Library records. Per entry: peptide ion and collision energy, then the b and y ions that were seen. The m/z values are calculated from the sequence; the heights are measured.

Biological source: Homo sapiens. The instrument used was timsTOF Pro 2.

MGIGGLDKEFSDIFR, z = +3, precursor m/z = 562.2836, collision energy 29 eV
(322.1874, 0.28) "y2",(359.1747, 0.65) "b4"
(416.1962, 0.15) "b5",(435.2714, 0.73) "y3"
(529.2803, 0.32) "b6",(550.2984, 0.73) "y4"
(578.7853, 0.68) "y9^2+",(635.3273, 0.72) "y10^2+"
(637.3304, 0.57) "y5",(663.8381, 0.51) "y11^2+"
(692.3488, 1.00) "y12^2+",(748.8908, 0.14) "y13^2+"
(772.4022, 0.62) "b8",(777.4016, 0.18) "y14^2+"
(784.3988, 0.34) "y6",(913.4414, 0.14) "y7"
(1041.5364, 0.32) "y8",(1156.5634, 0.36) "y9"
(1383.6903, 0.42) "y12"

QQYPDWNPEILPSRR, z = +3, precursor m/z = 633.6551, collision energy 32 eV
(257.1244, 0.65) "b2",(258.1561, 0.56) "y4^2+"
(314.6981, 0.32) "y5^2+",(420.1878, 0.10) "b3"
(484.2878, 1.00) "y8^2+",(515.3049, 0.47) "y4"
(541.3093, 0.12) "y9^2+",(628.3889, 0.58) "y5"
(634.3489, 0.27) "y10^2+",(691.8624, 0.37) "y11^2+"
(740.3888, 0.46) "y12^2+",(741.4730, 0.28) "y6"
(821.9205, 0.54) "y13^2+",(870.5156, 0.11) "y7"
(967.5684, 0.22) "y8",(1081.6113, 0.45) "y9"

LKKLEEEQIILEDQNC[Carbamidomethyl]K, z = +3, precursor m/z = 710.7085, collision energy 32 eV
(242.1863, 0.01) "b2",(275.1261, 0.07) "y4^2+"
(307.1435, 0.09) "y2",(370.2813, 0.07) "b3"
(371.2289, 0.03) "b6^2+",(397.1609, 0.06) "y6^2+"
(421.1864, 0.11) "y3",(435.7502, 0.10) "b7^2+"
(453.7029, 0.22) "y7^2+",(483.3653, 0.13) "b4"
(499.7795, 0.54) "b8^2+",(510.2449, 0.19) "y8^2+"
(549.2449, 0.16) "y4",(556.3215, 0.71) "b9^2+"
(566.7870, 0.09) "y9^2+",(612.4079, 0.24) "b5"
(612.8635, 0.54) "b10^2+",(630.8163, 0.05) "y10^2+"
(664.2719, 0.48) "y5",(669.4056, 0.36) "b11^2+"
(695.3376, 0.05) "y11^2+",(733.9269, 0.05) "b12^2+"
(741.4505, 0.07) "b6",(791.4404, 0.07) "b13^2+"
(793.3145, 0.67) "y6",(855.4696, 0.08) "b14^2+"
(870.4931, 0.11) "b7",(906.3986, 1.00) "y7"
(912.4911, 0.05) "b15^2+",(944.9697, 0.08) "y15^2+"
(998.5517, 0.15) "b8",(1009.0172, 0.05) "y16^2+"
(1019.4826, 0.49) "y8",(1111.6357, 0.24) "b9"
(1132.5667, 0.21) "y9",(1224.7198, 0.10) "b10"
(1260.6252, 0.01) "y10",(1337.8038, 0.02) "b11"
(1389.6678, 0.01) "y11",(1466.8464, 0.01) "b12"

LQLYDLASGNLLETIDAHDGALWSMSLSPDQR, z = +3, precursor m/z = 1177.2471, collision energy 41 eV
(242.1499, 0.15) "b2",(303.1775, 1.00) "y2"
(355.2340, 0.72) "b3",(515.2573, 0.30) "y4"
(518.2973, 0.69) "b4",(602.2892, 0.62) "y5"
(633.3243, 0.81) "b5",(746.4083, 0.14) "b6"
(999.9705, 0.32) "y18^2+",(1020.4778, 0.32) "y9"
(1042.0208, 0.28) "b19^2+",(1050.4944, 0.35) "y19^2+"
(1171.5577, 0.32) "y21^2+",(1188.6259, 0.38) "b11"
(1228.0997, 0.65) "y22^2+",(1299.1477, 0.64) "b24^2+"
(1313.6320, 0.76) "y24^2+",(1357.1479, 0.16) "y25^2+"
(1392.6665, 0.28) "y26^2+",(1430.7526, 0.38) "b13"
(1449.2085, 0.62) "y27^2+",(1506.7220, 0.73) "y28^2+"
(1508.2421, 0.55) "b28^2+",(1588.2537, 0.73) "y29^2+"

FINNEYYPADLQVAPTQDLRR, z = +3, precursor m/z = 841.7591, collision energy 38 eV
(261.1598, 0.20) "b2",(375.2027, 0.25) "b3"
(394.7223, 0.29) "y6^2+",(443.2487, 0.44) "y7^2+"
(444.3041, 0.27) "y3",(478.7672, 0.88) "y8^2+"
(489.2456, 0.51) "b4",(618.2882, 0.54) "b5"
(648.8727, 0.34) "y11^2+",(706.3862, 0.46) "y12^2+"
(741.9048, 0.42) "y13^2+",(781.3515, 0.44) "b6"
(790.4312, 1.00) "y14^2+",(871.9628, 0.67) "y15^2+"
(885.4901, 0.42) "y7",(944.4149, 0.19) "b7"
(953.4945, 0.92) "y16^2+",(956.5272, 0.49) "y8"
(1018.0158, 0.34) "y17^2+",(1075.0372, 0.51) "y18^2+"
(1132.0587, 0.65) "y19^2+"

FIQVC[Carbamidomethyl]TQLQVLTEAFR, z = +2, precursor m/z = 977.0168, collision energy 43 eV
(261.1598, 0.40) "b2",(322.1874, 0.67) "y2"
(389.2183, 0.58) "b3",(393.2245, 0.12) "y3"
(488.2867, 1.00) "b4",(522.2671, 0.11) "y4"
(623.3148, 0.37) "y5",(648.3174, 0.26) "b5"
(736.3988, 0.51) "y6",(835.4672, 0.52) "y7"
(877.4236, 0.12) "b7",(963.5258, 0.31) "y8"
(990.5077, 0.63) "b8",(1076.6099, 0.27) "y9"
(1204.6685, 0.13) "y10",(1217.6348, 0.13) "b10"
(1330.7188, 0.24) "b11",(1465.7468, 0.59) "y12"
(1560.8091, 0.29) "b13",(1564.8152, 0.34) "y13"

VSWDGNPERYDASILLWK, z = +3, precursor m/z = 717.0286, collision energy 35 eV
(333.1921, 1.00) "y2",(446.2762, 0.63) "y3"
(488.2140, 0.24) "b4",(521.2410, 0.16) "b9^2+"
(545.2354, 0.29) "b5",(559.3602, 0.24) "y4"
(632.8561, 0.13) "y10^2+",(659.2784, 0.74) "b6"
(672.4443, 0.24) "y5",(745.9037, 0.56) "y12^2+"
(759.4763, 0.14) "y6",(802.9252, 0.29) "y13^2+"
(830.5134, 0.13) "y7",(831.4359, 0.64) "y14^2+"
(888.9494, 0.60) "y15^2+",(981.9891, 0.59) "y16^2+"
(1025.5051, 0.32) "y17^2+"

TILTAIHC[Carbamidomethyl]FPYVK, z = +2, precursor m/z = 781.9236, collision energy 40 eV
(246.1812, 1.00) "y2",(409.2445, 0.49) "y3"
(429.2708, 0.86) "b4",(500.3079, 0.29) "b5"
(506.2973, 0.42) "y4",(613.3920, 0.25) "b6"
(653.3657, 0.14) "y5",(750.4509, 0.12) "b7"
(813.3964, 0.29) "y6",(910.4815, 0.26) "b8"
(950.4553, 0.46) "y7",(1057.5499, 0.15) "b9"
(1063.5393, 0.29) "y8",(1134.5764, 0.14) "y9"
(1235.6241, 0.37) "y10",(1317.6660, 0.12) "b11"
(1348.7083, 0.29) "y11",(1416.7344, 0.12) "b12"